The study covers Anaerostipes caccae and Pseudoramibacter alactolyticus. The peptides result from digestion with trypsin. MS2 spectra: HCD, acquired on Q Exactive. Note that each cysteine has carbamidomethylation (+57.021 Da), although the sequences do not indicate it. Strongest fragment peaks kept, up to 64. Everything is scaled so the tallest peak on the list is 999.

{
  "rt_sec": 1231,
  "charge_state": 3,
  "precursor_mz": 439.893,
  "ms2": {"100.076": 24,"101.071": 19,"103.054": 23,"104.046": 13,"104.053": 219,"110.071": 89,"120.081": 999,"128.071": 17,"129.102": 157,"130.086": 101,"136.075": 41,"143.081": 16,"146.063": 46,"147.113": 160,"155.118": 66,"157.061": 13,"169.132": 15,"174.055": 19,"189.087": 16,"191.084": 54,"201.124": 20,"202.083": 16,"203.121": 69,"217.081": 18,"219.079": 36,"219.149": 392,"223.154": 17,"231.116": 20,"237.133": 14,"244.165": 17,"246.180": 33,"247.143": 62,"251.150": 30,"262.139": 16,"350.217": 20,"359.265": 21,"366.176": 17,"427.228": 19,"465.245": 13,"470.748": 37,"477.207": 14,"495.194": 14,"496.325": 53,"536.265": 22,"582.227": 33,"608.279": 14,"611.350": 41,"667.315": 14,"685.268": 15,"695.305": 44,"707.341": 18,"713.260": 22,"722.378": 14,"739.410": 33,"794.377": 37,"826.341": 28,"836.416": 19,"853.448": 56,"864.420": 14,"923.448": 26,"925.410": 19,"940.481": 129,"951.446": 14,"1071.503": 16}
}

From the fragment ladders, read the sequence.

The neutral mass of the precursor (m/z 439.893, 3+) is 1316.657 Da.

Here is the y series, read from the C-terminus and starting from water plus a proton (19.018):
y1 147.113: +128.095 = K
y2 246.180: +99.067 = V
y3 359.265: +113.085 = L/I
y4 496.325: +137.060 = H
y5 611.350: +115.025 = D
y6 739.410: +128.060 = Q
y7 853.448: +114.038 = N
y8 940.481: +87.033 = S
The gap from the last y ion to the whole peptide (MH+) is 377.18, which corresponds to residues left unassigned

Sequence with mass gaps: [377.18]SNQDHLVK. Leu and Ile weigh the same, so both are written L.

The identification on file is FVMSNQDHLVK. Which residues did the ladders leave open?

The gap of 377.18 is FVM, calculated 377.177.
Peptide mass: 1316.655 Da (calculated).

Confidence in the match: confident
Annotated peaks:
imm. Q 101.071
imm. M 104.053
imm. H 110.071
imm. F 120.081
y1-H2O 129.102
y1-NH3 130.086
y1 147.113
int(MS-CO) 191.084
int(SN) 202.083
int(VM-CO) 203.121
int(MS) 219.079
a2 219.149
int(HL-CO) 223.154
int(VM) 231.116
y2 246.180
b2 247.143
int(HL) 251.150
int(HLV) 350.217
y3 359.265
int(DHL) 366.176
y7(2+) 427.228
int(DHLV) 465.245
y8(2+) 470.748
int(NQDH) 495.194
y4 496.325
y9(2+) 536.265
y5 611.350
y6-NH3 722.378
y6 739.410
y7-NH3 836.416
y7 853.448
y8-NH3 923.448
y8 940.481